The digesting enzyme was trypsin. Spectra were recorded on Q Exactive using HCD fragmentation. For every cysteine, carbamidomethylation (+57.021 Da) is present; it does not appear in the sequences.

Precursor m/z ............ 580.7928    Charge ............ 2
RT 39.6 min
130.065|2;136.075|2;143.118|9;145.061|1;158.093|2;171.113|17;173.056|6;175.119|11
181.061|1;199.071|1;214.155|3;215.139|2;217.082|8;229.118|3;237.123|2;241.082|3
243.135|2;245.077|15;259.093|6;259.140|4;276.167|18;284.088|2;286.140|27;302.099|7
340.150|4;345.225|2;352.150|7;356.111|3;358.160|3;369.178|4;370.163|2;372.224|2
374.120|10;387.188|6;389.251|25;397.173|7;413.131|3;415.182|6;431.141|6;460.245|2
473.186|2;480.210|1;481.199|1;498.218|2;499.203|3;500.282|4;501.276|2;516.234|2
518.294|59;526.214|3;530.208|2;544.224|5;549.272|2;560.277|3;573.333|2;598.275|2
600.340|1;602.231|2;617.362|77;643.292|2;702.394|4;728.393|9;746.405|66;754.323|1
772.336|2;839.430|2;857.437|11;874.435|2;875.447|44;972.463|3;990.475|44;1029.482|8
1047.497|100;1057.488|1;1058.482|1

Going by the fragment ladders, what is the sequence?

Converting the precursor at m/z 580.7928 (2+) to neutral mass gives 1159.571 Da.

y series, C-terminal end first, starting from the mass of water plus a proton (19.018):
y1 175.119: +156.101 = R
y2 276.167: +101.048 = T
y3 389.251: +113.084 = L/I
y4 518.294: +129.043 = E
y5 617.362: +99.068 = V
y6 746.405: +129.043 = E
y7 875.447: +129.042 = E
y8 990.475: +115.028 = D
y9 1047.497: +57.022 = G
Intact peptide (MH+) less the final y ion: 113.08 = L/I

b ladder, starting at 1.007 for a proton, read from the N-terminus:
b2 171.113: +170.106 = a gap that could be A + V, or G + L/I
b3 286.140: +115.027 = D
b4 415.182: +129.042 = E
b5 544.224: +129.042 = E
b6 643.292: +99.068 = V
b7 772.336: +129.044 = E
What remains between the final b ion and the whole peptide (MH+, less water)? 370.23 = an unread stretch

For the matched peptide, LGDEEVEITR, the calculated mass is 1159.572 Da. The ladders do not distinguish L from I.

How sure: confident, 99%
Identified fragments: a2 (143.12), internal GD-CO (145.06), y1-NH3 (158.09), b2 (171.11), internal GD (173.06), y1 (175.12), internal IT (215.14), internal DE-CO (217.08), internal EV (229.12), internal EE-H2O (241.08), internal EI (243.14), internal DE (245.08), internal EE (259.09), y2-NH3 (259.14), y2 (276.17), internal GDE-H2O (284.09), b3 (286.14), internal GDE (302.10), internal EEV-H2O (340.15), internal DEE-H2O (356.11), internal EEV (358.16), y3-NH3 (372.22), internal DEE (374.12), a4 (387.19), y3 (389.25), b4-H2O (397.17), b4 (415.18), internal GDEE (431.14), internal DEEV (473.19), y4-H2O (500.28), a5 (516.23), y4 (518.29), b5-H2O (526.21), b5 (544.22), y5-NH3 (600.34), y5 (617.36), b6 (643.29), y6-H2O (728.39), y6 (746.41), b7-H2O (754.32), b7 (772.34), y7-H2O (857.44), y7 (875.45), y8-H2O (972.46), y8 (990.48), y9-H2O (1029.48), y9 (1047.50)